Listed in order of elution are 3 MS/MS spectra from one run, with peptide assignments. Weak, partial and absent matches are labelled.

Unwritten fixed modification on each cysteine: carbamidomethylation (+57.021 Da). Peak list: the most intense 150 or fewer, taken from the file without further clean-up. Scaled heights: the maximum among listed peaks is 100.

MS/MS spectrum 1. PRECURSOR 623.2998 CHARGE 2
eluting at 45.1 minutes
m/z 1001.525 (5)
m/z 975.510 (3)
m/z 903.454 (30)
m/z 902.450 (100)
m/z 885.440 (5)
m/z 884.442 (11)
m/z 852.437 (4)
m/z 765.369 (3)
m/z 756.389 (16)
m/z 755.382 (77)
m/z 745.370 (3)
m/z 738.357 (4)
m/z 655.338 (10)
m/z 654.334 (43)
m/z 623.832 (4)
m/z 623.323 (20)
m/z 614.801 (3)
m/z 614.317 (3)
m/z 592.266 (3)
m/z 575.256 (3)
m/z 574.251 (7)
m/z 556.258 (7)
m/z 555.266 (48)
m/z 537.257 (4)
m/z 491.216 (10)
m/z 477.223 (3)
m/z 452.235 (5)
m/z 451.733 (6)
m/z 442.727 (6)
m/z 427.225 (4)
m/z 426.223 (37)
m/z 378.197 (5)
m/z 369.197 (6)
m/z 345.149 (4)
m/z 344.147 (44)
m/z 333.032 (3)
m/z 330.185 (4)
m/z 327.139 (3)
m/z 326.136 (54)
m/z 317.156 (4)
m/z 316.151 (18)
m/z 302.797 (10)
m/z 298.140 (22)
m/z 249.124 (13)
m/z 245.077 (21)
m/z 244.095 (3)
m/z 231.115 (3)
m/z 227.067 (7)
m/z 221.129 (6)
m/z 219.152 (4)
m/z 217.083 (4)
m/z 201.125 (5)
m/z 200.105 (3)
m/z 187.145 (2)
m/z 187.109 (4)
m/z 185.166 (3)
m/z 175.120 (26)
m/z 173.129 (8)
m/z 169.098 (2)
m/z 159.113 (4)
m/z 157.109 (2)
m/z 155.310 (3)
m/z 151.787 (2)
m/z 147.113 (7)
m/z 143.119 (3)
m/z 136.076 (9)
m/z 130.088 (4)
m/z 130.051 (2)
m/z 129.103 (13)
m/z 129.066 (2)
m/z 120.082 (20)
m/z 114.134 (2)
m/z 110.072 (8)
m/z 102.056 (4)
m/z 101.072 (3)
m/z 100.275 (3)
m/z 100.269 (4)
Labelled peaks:
m/z 175.12: y1
m/z 369.20: y3
m/z 426.22: y4
m/z 555.27: y5
m/z 654.33: y6
m/z 755.38: y7
m/z 378.20: y7++
m/z 902.45: y8
m/z 451.73: y8++
m/z 1001.53: y9
m/z 245.08: b2
m/z 344.15: b3
m/z 491.22: b4
m/z 592.27: b5
m/z 157.11: y1-H2O
m/z 537.26: y5-H2O
m/z 738.36: y7-NH3
m/z 884.44: y8-H2O
m/z 442.73: y8-H2O++
m/z 227.07: b2-H2O
m/z 326.14: b3-H2O
m/z 574.25: b5-H2O
m/z 130.05: a1
m/z 217.08: a2
m/z 316.15: a3
m/z 159.11: internal-SV-CO
m/z 169.10: internal-SV-H2O
m/z 173.13: internal-TV-CO
m/z 187.11: internal-SV
m/z 201.13: internal-TV
m/z 221.13: internal-FT-CO
m/z 231.12: internal-FT-H2O
m/z 244.10: internal-EGG
m/z 249.12: internal-FT
m/z 102.06: imm E
m/z 110.07: imm H
m/z 120.08: imm F
m/z 317.16: a3 isotope
m/z 327.14: b3-H2O isotope
m/z 345.15: b3 isotope
m/z 427.23: y4 isotope
m/z 452.24: y8++ isotope
m/z 575.26: b5-H2O isotope
m/z 655.34: y6 isotope
m/z 756.39: y7 isotope
m/z 885.44: y8-H2O isotope
m/z 903.45: y8 isotope
First choice: [+27.9949]-ESVFTVEGGHR
Conf.: fair
Other contenders: ES[+27.9949]VFTVEGGHR [speculative]
Positional isomers that this scan does not fully resolve.
Precursor neutral mass: 1244.585 Da

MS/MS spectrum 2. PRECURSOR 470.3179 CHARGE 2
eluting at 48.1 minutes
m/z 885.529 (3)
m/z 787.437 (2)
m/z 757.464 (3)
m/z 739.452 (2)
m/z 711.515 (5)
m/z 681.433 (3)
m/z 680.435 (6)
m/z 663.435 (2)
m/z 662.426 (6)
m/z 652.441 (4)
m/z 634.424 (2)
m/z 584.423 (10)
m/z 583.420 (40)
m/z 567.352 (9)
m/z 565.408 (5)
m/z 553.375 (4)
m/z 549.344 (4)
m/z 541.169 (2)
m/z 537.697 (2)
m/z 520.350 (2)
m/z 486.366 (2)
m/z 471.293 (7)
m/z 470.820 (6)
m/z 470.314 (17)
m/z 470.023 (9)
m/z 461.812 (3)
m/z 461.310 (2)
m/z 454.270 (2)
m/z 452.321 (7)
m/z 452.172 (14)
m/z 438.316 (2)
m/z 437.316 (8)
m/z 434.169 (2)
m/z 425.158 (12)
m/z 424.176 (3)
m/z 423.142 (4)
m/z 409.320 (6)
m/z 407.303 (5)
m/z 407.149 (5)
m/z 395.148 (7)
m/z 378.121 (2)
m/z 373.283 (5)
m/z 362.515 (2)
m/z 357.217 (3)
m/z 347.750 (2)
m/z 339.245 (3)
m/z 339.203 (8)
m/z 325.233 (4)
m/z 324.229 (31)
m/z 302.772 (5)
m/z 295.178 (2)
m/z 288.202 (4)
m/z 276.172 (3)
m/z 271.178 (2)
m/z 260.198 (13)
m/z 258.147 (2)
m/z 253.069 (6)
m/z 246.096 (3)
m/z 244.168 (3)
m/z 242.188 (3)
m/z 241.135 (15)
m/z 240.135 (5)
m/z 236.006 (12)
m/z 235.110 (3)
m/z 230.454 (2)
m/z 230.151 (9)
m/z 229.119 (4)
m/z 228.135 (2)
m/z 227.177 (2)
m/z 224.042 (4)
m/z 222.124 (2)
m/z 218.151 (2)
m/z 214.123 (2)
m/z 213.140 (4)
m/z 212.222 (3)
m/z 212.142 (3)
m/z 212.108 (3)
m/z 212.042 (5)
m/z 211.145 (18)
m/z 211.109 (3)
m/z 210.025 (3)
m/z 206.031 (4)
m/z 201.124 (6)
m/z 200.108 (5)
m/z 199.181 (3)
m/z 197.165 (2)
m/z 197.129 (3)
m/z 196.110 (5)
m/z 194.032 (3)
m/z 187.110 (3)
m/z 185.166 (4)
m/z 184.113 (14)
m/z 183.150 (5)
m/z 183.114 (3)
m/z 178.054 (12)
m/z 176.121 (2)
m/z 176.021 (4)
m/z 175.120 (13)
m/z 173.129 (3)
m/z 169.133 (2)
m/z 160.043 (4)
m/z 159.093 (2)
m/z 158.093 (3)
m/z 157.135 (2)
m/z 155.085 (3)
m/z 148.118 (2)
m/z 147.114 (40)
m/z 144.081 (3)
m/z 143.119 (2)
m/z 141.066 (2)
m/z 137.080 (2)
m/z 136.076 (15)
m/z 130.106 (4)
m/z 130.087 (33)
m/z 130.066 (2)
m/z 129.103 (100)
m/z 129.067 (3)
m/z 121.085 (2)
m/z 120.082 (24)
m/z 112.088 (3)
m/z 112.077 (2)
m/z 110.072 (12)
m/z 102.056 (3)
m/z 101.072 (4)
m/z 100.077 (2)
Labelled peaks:
m/z 147.11: y1
m/z 260.20: y2
m/z 373.28: y3
m/z 486.37: y4
m/z 583.42: y5
m/z 711.52: y6
m/z 229.12: b2
m/z 357.22: b3
m/z 454.27: b4
m/z 567.35: b5
m/z 680.44: b6
m/z 129.10: y1-H2O
m/z 130.09: y1-NH3
m/z 242.19: y2-H2O
m/z 347.75: y6-NH3++
m/z 211.11: b2-H2O
m/z 339.20: b3-H2O
m/z 549.34: b5-H2O
m/z 662.43: b6-H2O
m/z 100.08: a1
m/z 201.12: a2
m/z 652.44: a6
m/z 461.31: parent-H2O++
m/z 324.23: internal-PLL
m/z 437.32: internal-PLLL
m/z 130.11: y1-H2O isotope
m/z 148.12: y1 isotope
m/z 325.23: internal-PLL isotope
m/z 438.32: internal-PLLL isotope
m/z 584.42: y5 isotope
m/z 663.44: b6-H2O isotope
m/z 681.43: b6 isotope
First choice: [+27.9949]-VTKPLLLK
Conf.: good
Precursor neutral mass: 938.621 Da

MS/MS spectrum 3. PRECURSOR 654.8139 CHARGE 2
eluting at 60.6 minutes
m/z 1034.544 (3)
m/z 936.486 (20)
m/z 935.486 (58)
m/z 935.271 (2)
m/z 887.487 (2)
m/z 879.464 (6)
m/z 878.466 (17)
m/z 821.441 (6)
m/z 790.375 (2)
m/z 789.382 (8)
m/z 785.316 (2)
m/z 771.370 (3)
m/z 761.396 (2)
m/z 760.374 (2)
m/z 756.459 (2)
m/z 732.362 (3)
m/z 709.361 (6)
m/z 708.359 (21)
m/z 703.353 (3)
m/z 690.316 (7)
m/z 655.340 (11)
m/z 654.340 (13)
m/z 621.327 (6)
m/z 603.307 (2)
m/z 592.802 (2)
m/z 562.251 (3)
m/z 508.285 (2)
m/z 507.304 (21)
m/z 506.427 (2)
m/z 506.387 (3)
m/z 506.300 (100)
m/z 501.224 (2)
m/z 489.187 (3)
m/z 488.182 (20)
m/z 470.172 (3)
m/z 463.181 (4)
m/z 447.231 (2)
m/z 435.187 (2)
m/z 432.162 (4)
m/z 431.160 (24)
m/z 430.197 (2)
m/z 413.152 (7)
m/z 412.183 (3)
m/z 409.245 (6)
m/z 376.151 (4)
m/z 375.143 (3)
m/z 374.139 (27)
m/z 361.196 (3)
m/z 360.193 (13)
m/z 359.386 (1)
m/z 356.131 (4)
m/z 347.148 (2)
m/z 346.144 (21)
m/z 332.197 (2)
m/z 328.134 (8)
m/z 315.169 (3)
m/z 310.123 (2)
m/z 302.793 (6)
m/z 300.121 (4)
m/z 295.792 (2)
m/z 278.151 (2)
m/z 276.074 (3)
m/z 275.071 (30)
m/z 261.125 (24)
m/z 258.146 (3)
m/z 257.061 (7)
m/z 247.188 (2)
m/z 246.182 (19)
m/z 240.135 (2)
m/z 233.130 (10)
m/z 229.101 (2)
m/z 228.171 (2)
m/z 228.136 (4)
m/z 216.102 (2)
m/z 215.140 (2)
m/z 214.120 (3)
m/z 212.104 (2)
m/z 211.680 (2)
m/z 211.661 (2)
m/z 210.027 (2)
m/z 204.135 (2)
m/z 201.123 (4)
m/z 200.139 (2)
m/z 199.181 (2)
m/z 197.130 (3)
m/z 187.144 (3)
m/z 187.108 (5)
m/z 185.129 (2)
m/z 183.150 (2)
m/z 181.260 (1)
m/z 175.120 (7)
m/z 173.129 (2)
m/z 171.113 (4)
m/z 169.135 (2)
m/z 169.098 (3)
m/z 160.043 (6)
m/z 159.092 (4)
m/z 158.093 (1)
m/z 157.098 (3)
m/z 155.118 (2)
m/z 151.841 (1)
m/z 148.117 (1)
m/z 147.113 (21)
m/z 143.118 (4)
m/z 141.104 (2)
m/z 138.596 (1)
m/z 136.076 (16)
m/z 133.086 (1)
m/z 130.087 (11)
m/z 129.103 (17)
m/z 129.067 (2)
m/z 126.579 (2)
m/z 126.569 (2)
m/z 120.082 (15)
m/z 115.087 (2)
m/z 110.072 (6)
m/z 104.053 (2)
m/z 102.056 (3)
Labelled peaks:
m/z 147.11: y1
m/z 246.18: y2
m/z 409.25: y3
m/z 506.30: y4
m/z 621.33: y5
m/z 708.36: y6
m/z 821.44: y7
m/z 878.47: y8
m/z 935.49: y9
m/z 160.04: b1
m/z 275.07: b2
m/z 374.14: b3
m/z 431.16: b4
m/z 488.18: b5
m/z 129.10: y1-H2O
m/z 130.09: y1-NH3
m/z 228.17: y2-H2O
m/z 257.06: b2-H2O
m/z 356.13: b3-H2O
m/z 413.15: b4-H2O
m/z 470.17: b5-H2O
m/z 785.32: b8-H2O
m/z 346.14: a3
m/z 143.12: internal-GL-CO
m/z 157.10: internal-VG
m/z 171.11: internal-GL
m/z 173.13: internal-LS-CO
m/z 201.12: internal-LS
m/z 214.12: internal-VGG
m/z 228.14: internal-GGL
m/z 233.13: internal-PY-CO
m/z 240.14: internal-GLS-H2O
m/z 258.15: internal-GLS
m/z 261.13: internal-PY
m/z 300.12: internal-SDP
m/z 315.17: internal-GGLS
m/z 360.19: internal-PYV
m/z 376.15: internal-DPY
m/z 463.18: internal-SDPY
m/z 104.05: imm M
m/z 136.08: imm Y
m/z 148.12: y1 isotope
m/z 247.19: y2 isotope
m/z 276.07: b2 isotope
m/z 347.15: a3 isotope
m/z 361.20: internal-PYV isotope
m/z 375.14: b3 isotope
m/z 432.16: b4 isotope
m/z 489.19: b5 isotope
m/z 507.30: y4 isotope
m/z 709.36: y6 isotope
m/z 879.46: y8 isotope
m/z 936.49: y9 isotope
First choice: [+27.9949]-MDVGGLSDPYVK
Conf.: good
Precursor neutral mass: 1307.613 Da

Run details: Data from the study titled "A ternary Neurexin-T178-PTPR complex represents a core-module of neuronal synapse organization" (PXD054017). The study's record names Mus musculus and Rattus norvegicus. Enzymatic digestion was performed using trypsin. Dissociation method: HCD.